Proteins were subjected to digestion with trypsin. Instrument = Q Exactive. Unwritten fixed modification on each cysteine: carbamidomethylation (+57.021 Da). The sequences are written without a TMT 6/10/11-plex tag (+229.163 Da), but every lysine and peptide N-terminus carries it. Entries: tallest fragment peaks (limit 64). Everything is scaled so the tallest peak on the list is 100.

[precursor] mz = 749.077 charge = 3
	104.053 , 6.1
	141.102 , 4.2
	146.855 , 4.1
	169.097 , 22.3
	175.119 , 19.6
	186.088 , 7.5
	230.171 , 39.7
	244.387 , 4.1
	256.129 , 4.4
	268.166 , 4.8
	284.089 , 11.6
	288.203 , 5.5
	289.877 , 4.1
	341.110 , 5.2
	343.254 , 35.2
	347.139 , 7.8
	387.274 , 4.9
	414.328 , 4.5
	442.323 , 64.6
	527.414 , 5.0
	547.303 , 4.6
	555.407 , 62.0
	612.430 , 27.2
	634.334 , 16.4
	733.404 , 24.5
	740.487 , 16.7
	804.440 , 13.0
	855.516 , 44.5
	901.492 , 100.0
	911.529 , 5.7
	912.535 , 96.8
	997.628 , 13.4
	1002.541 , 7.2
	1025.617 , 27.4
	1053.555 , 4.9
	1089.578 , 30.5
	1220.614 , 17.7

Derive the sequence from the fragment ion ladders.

Charge 3+ and m/z 749.077 put the neutral mass of the precursor at 2244.209 Da.

For the y series, read from the C-terminus and start from water plus a proton (19.018):
y1 175.119: +156.101 = R
y2 288.203: +113.084 = L/I
y3 387.274: +99.071 = V
y4 547.303: +160.029 = C(+57.02)
y5 634.334: +87.031 = S
y6 733.404: +99.070 = V
y7 804.440: +71.036 = A
y8 901.492: +97.052 = P
y9 1002.541: +101.049 = T
y10 1089.578: +87.037 = S
y11 1220.614: +131.036 = M
Taking the last y ion from MH+ leaves 1024.60 = a gap, left open

b series read N-terminus first; origin at a proton (1.007):
b1 343.254: +342.247 = L/I with the terminal +229.16
b2 442.323: +99.069 = V
b3 555.407: +113.084 = L/I
b4 612.430: +57.023 = G
b5 740.487: +128.057 = Q
b6 855.516: +115.029 = D
b7 912.535: +57.019 = G
b8 1025.617: +113.082 = L/I

The matched sequence, LVIGQDGIMSTPAVSCVIR, has a theoretical mass of 2244.217 Da. The ladders do not distinguish L from I.

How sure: high, 99%
Ion assignments: 175.119 is y1; 288.203 is y2; 387.274 is y3; 547.303 is y4; 634.334 is y5; 733.404 is y6; 804.440 is y7; 901.492 is y8; 1002.541 is y9; 1089.578 is y10; 1220.614 is y11; 343.254 is b1; 442.323 is b2; 555.407 is b3; 612.430 is b4; 740.487 is b5; 855.516 is b6; 912.535 is b7; 1025.617 is b8; 414.328 is a2; 527.414 is a3; 997.628 is a8; 141.102 is int. PA-CO; 169.097 is int. PA; 186.088 is int. GQ; 268.166 is int. PAV; 347.139 is int. VSC; 104.053 is imm M; 230.171 is whole tag